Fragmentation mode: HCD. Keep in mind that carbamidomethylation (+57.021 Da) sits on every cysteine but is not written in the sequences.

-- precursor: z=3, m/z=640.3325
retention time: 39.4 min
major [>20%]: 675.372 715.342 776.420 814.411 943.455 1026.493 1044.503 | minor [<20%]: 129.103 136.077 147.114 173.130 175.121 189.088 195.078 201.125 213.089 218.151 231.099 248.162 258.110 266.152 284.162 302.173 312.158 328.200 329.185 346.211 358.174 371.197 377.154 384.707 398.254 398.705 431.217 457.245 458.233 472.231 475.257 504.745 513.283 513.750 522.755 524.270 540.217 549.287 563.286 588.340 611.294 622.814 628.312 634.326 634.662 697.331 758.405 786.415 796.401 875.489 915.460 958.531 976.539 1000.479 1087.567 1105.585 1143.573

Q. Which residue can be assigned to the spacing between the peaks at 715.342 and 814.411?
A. The difference is 99.069, which corresponds to valine (V), residue mass 99.068.

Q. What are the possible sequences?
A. RLQDDSVETVTSIEQAK (99%)

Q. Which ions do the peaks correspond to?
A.
  129.103 y_1-H2O
  147.114 y_1
  189.088 TS internal
  201.125 y_2-NH3
  213.089 ET-H2O internal
  218.151 y_2
  231.099 ET internal
  258.110 EQ internal
  284.162 TVT-H2O internal
  302.173 TVT internal
  328.200 y_3-H2O
  329.185 y_3-NH3
  346.211 y_3
  358.174 b_6++
  371.197 IEQ internal
  398.254 b_3
  398.705 b_7-H2O++
  431.217 ETVT internal
  457.245 y_4-H2O
  458.233 y_4-NH3
  472.231 b_8++
  475.257 y_4
  513.283 b_4
  513.750 b_9-H2O++
  522.755 b_9++
  563.286 b_10-H2O++
  588.340 y_5
  622.814 b_11++
  628.312 b_5
  634.326 precursor-H2O+++
  634.662 precursor-NH3+++
  675.372 y_6
  697.331 b_6-H2O
  715.342 b_6
  758.405 y_7-H2O
  776.420 y_7
  786.415 a_7
  796.401 b_7-H2O
  814.411 b_7
  875.489 y_8
  915.460 a_8
  943.455 b_8
  958.531 y_9-H2O
  976.539 y_9
  1026.493 b_9-H2O
  1044.503 b_9
  1087.567 y_10-H2O
  1105.585 y_10
  1143.573 b_10

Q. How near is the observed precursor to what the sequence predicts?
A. With a calculated m/z of 640.3287, the error comes to +5.9 ppm.

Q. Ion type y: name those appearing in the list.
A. y1, y2, y3, y4, y5, y6, y7, y8, y9 and y10.

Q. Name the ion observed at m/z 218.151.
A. The identity of the m/z 218.151 peak is y_2: the last 2 residues (AK), charge 1+.